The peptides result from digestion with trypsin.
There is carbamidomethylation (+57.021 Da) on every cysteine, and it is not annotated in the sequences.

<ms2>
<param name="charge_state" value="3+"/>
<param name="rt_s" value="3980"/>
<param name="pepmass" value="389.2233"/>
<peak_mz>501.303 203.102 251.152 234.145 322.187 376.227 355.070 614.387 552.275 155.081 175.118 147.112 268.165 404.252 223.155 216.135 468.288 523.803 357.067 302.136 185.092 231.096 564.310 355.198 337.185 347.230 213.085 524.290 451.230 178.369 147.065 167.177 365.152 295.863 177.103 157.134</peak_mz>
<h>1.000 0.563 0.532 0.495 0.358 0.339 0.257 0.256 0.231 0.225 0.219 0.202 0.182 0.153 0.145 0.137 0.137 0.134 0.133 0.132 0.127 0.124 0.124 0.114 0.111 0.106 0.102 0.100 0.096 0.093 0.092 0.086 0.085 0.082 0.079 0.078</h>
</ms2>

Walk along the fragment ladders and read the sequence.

From precursor m/z 389.2233 and charge 3+, the neutral mass comes to 1164.648 Da.

y series, C-terminal end first, starting from the mass of water plus a proton (19.018):
y1 147.112: +128.094 = K
y2 234.145: +87.033 = S
y3 347.230: +113.085 = L/I
y4 404.252: +57.022 = G
y5 501.303: +97.051 = P
y6 614.387: +113.084 = L/I
Delta mass, final y ion to intact peptide (MH+): 551.27 = a gap of unknown composition

Stepping through the b ions from the N-terminus, beginning from a proton (1.007):
b2 231.096: +230.089 = possibly E + T (order not shown)
b3 302.136: +71.040 = A
b5 552.275: +250.139 = possibly H + L/I (order not shown)

These singly charged ions give only part of the sequence: <gap 230.089>A<gap 250.139>LPGLSK. Mass does not tell L from I, so L stands for either.

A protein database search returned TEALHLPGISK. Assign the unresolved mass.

TE accounts for the 230.089 gap (calc. 230.090).
LH accounts for the 250.139 gap (calc. 250.143).
Total: 1164.650 Da calculated, 1164.648 Da from the precursor.

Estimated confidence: firm
Annotation: 147.11 y1; 155.08 internal PG; 203.10 a2; 213.09 b2-18; 216.14 y2-18; 231.10 b2; 234.15 y2; 251.15 y5^2+; 268.17 internal LPG; 302.14 b3; 322.19 internal ALH; 347.23 y3; 355.20 internal PGIS; 376.23 y7^2+; 404.25 y4; 451.23 internal EALH; 468.29 y9^2+; 501.30 y5; 523.80 y10-18^2+; 524.29 y10-17^2+; 552.28 b5; 614.39 y6